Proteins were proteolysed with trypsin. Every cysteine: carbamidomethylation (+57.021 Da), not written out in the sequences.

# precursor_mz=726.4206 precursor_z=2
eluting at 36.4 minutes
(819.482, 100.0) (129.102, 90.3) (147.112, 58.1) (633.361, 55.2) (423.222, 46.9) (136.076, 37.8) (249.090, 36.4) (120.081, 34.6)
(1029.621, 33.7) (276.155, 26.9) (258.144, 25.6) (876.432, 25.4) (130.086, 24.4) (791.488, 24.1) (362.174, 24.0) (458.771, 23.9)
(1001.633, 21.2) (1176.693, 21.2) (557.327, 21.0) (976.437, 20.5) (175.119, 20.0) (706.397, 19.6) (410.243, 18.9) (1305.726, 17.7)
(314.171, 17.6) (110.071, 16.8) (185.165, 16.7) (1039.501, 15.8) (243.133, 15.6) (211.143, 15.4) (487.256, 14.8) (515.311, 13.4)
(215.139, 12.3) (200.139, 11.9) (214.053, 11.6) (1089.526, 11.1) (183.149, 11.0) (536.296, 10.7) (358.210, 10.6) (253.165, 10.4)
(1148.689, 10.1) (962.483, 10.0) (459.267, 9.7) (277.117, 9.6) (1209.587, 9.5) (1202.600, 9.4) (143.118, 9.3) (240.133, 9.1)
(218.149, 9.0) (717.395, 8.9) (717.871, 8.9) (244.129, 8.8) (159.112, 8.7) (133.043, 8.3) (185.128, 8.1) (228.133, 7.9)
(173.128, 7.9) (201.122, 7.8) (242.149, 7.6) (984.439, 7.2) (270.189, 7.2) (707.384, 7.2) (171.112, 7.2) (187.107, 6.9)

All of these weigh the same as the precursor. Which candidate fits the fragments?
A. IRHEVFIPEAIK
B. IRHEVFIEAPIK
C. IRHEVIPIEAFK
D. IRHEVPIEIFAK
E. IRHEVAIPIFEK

E
b and y ions that find a matching peak: 6 for A, 6 for B, 5 for C, 6 for D and 14 for E.

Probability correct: 99%
Matched peaks:
mz,ion
110.071,Imm-H
120.081,Imm-F
129.102,y1-H2O
130.086,y1-NH3
143.118,internal VA-CO
147.112,y1
171.112,internal VA
183.149,internal IP-CO
185.128,internal AI
211.143,internal IP
253.165,b2-NH3
258.144,y2-H2O
270.189,b2
276.155,y2
277.117,internal FE
358.210,internal PIF
410.243,b7++
423.222,y3
458.771,b8++
487.256,internal PIFE
515.311,b9++
536.296,b4
633.361,y5
706.397,b6
791.488,a7
819.482,b7
1029.621,b9
1148.689,a10
1176.693,b10
1305.726,b11